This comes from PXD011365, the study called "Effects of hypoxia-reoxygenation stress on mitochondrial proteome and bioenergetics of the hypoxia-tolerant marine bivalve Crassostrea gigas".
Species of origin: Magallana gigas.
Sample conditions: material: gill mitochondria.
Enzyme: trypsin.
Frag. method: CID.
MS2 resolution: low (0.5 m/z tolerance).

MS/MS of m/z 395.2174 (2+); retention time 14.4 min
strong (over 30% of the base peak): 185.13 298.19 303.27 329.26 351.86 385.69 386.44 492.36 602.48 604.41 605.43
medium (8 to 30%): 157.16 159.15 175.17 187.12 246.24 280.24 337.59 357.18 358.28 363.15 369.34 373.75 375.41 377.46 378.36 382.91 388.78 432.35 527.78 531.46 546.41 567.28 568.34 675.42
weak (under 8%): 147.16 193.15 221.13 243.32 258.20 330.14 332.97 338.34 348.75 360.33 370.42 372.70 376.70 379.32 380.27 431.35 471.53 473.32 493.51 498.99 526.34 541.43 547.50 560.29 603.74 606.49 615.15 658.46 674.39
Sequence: SPLVM(+15.99)AR
Est. probability: 0.95
Mods: oxidation on M5; Precursor error: -1.5 ppm; Matched intensity: 43%; Cleavages seen: 5 of 6; Measured neutral mass: 788.420 Da; Order not shown by the fragments: V4-M5
Annotation: 157.16: a2 or y1-H2O, 175.17: y1, 185.13: b2, 246.24: y2, 280.24: b3-H2O, 298.19: b3, 303.27: y5 2+, 351.86: y6 2+, 369.34: a4, 386.44: precursor-H2O 2+, 492.36: y4, 493.51: y4 isotope, 526.34: b5-H2O, 605.43: y5, 606.49: y5 isotope